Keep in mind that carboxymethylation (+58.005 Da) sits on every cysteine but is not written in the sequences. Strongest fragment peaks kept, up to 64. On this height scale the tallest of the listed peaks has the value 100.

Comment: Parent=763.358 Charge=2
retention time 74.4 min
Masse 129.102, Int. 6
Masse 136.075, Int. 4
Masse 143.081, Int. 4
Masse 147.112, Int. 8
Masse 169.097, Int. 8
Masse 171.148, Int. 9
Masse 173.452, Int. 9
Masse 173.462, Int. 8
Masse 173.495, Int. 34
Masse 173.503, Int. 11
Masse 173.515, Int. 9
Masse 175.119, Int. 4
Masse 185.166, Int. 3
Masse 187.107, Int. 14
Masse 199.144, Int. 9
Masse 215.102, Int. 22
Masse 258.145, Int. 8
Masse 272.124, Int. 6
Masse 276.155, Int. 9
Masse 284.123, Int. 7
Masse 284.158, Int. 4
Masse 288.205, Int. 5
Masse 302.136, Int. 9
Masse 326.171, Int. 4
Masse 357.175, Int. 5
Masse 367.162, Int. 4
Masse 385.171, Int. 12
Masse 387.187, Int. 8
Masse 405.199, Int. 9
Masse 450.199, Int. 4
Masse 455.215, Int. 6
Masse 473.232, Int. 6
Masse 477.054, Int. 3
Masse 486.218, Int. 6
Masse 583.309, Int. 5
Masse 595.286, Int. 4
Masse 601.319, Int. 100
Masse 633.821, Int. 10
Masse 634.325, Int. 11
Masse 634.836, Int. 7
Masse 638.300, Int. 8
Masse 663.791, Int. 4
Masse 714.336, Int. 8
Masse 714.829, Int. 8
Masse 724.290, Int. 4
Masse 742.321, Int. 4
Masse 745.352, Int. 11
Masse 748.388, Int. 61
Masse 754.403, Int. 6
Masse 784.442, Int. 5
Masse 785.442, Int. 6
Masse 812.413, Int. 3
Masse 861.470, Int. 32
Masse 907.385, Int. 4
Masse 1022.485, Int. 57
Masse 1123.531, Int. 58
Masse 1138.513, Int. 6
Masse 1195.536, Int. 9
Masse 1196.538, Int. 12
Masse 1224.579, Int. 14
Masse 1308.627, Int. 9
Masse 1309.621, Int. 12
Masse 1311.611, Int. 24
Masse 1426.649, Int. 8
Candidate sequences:
1. VDSTTCLFPVEEK: secure
Chemical formula: C66H104N14O25S | Theoretical neutral mass: 1524.7018 Da | Explained intensity: 62% | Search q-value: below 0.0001 | Residues whose order the peaks leave open: P9-V10
Matched peaks: 129.102 y1-H2O, 147.112 y1, 187.107 a2, 215.102 b2, 258.145 y2-H2O, 276.155 y2, 284.123 b3-H2O, 302.136 b3, 326.171 internal PVE, 385.171 b4-H2O, 387.187 y3-H2O, 405.199 y3, 455.215 internal PVEE, 486.218 b5-H2O, 583.309 y5-H2O, 601.319 y5, 748.388 y6, 861.470 y7, 907.385 b8-H2O, 1022.485 y8, 1123.531 y9, 1224.579 y10, 1311.611 y11, 1426.649 y12

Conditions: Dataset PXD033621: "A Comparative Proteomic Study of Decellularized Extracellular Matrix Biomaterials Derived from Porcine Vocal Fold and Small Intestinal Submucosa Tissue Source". Organism: Sus scrofa. The sample: material: vocal fold; treatment: native (not decellularized). The digesting enzyme was trypsin. Instrument used: Orbitrap Fusion.